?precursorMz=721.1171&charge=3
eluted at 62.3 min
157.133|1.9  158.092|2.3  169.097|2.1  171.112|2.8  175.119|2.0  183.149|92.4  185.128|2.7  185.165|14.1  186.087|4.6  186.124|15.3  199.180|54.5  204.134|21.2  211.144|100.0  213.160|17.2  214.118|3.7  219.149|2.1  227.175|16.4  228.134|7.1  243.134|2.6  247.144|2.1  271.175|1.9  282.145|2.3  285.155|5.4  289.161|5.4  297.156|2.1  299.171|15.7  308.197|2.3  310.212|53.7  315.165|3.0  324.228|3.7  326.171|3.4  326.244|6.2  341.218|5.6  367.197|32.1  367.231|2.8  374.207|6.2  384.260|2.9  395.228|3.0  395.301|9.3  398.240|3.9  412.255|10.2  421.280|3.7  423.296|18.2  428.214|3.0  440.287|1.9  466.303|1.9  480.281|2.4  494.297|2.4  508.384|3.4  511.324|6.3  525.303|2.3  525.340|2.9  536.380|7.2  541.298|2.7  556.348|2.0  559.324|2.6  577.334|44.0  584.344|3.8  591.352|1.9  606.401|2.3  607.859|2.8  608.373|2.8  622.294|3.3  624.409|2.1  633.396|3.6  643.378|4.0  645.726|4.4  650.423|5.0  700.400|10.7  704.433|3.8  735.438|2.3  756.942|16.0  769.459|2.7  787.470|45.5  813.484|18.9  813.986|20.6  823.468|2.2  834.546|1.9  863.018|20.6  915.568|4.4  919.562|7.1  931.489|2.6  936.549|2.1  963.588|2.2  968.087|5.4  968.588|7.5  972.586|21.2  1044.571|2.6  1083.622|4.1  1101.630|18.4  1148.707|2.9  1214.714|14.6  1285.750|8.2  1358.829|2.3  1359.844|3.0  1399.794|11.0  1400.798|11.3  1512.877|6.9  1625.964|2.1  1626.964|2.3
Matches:
1. LIPLVILNALEGKPLPIYGK, probability 99%
Molecular formula: C105H177N23O25
Calculated monoisotopic mass: 2160.3286 Da
Share of listed intensity explained: 87%
Bond coverage: 16 of 19
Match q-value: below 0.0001
From protein: dTDP-glucose 4,6-dehydratase (rmlB, B6EHC6)
Organism: Aliivibrio salmonicida
Precursor neutral mass: 2160.329 Da
Identified fragments: 157.13 internal AL-CO, 158.09 internal NA-CO, 183.15 internal IP-CO, 185.13 internal AL, 185.17 internal LV-CO, 186.09 internal NA, 186.12 y2-H2O, 199.18 a2, 204.13 y2, 211.14 internal IP, 213.16 internal LV, 227.18 b2, 228.13 internal LN, 243.13 internal LE, 297.16 internal EGK-H2O, 299.17 internal LNA, 308.20 internal PLP, 310.21 internal PLV, 315.17 internal EGK, 324.23 b3, 326.24 internal LVI, 341.22 internal ILN, 367.20 y3, 374.21 internal PIY, 412.26 internal ILNA, 421.28 internal PLPI, 423.30 internal IPLV, 428.21 internal NALE, 440.29 internal VILN, 480.28 y4, 508.38 a5, 536.38 b5, 577.33 y5, 584.34 internal PLPIY, 607.86 y11^2, 643.38 y12^2, 645.73 y18^3, 650.42 internal PLVILN, 700.40 y13^2, 756.94 y14^2, 787.47 y7, 813.48 y15^2, 813.99 y15^2 isotope, 863.02 y16^2, 915.57 y8, 919.56 y17^2, 968.09 y18^2, 968.59 y18^2 isotope, 972.59 y9, 1083.62 y10-H2O, 1101.63 y10, 1214.71 y11, 1285.75 y12, 1399.79 y13, 1400.80 y13 isotope, 1512.88 y14, 1625.96 y15, 1626.96 y15 isotope

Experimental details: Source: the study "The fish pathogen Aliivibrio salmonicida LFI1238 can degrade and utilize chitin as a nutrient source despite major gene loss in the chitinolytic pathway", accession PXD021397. Sample organism: Aliivibrio salmonicida LFI1238. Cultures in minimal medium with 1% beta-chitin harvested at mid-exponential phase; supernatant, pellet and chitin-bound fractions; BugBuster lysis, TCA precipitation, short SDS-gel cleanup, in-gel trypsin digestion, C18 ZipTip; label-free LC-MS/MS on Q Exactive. Sample details: strain: LFI1238; medium: minimal medium with 1% beta-chitin as sole carbon source; time: mid-exponential phase. The peptides come from proteins digested with trypsin. Acquired on Q Exactive with HCD.